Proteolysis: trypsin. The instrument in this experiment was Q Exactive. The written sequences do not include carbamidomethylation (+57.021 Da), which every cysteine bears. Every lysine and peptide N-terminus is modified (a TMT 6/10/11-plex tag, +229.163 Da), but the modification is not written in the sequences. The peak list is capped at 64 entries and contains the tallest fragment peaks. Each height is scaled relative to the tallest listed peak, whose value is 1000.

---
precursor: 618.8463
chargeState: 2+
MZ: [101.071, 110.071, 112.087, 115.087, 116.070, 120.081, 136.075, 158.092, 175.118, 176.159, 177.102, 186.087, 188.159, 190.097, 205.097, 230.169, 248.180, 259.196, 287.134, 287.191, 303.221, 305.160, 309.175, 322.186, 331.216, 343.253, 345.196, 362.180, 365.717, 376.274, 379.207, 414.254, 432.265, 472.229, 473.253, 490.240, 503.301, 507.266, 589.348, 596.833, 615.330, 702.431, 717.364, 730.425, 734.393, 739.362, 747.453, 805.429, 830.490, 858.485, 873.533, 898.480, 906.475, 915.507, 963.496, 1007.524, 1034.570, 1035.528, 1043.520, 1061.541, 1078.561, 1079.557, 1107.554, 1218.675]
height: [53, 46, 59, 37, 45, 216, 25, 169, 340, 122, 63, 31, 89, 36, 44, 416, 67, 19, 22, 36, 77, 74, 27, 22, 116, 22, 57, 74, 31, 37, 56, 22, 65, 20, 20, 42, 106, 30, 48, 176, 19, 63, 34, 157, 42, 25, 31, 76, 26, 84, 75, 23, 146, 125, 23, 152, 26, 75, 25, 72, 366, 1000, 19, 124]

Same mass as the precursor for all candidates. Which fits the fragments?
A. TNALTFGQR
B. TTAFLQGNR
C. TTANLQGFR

Option C. The number of matched b and y ions is 5 for A, 7 for B and 13 for C.

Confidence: 99%
Ions assigned: 101.071 [immonium Q]; 112.087 [immonium R-NH3]; 120.081 [immonium F]; 158.092 [y1-NH3+]; 175.118 [y1+]; 230.169 [whole tag]; 287.134 [internal-TAN]; 303.221 [a1+]; 305.160 [y2-NH3+]; 322.186 [y2+]; 331.216 [b1+]; 362.180 [y3-NH3+]; 379.207 [y3+]; 414.254 [b2-H2O+]; 432.265 [b2+]; 490.240 [y4-NH3+]; 503.301 [b3+]; 507.266 [y4+]; 702.431 [a5+]; 717.364 [y6-NH3+]; 730.425 [b5+]; 734.393 [y6+]; 805.429 [y7+]; 830.490 [a6+]; 858.485 [b6+]; 898.480 [b7-NH3+]; 906.475 [y8+]; 915.507 [b7+]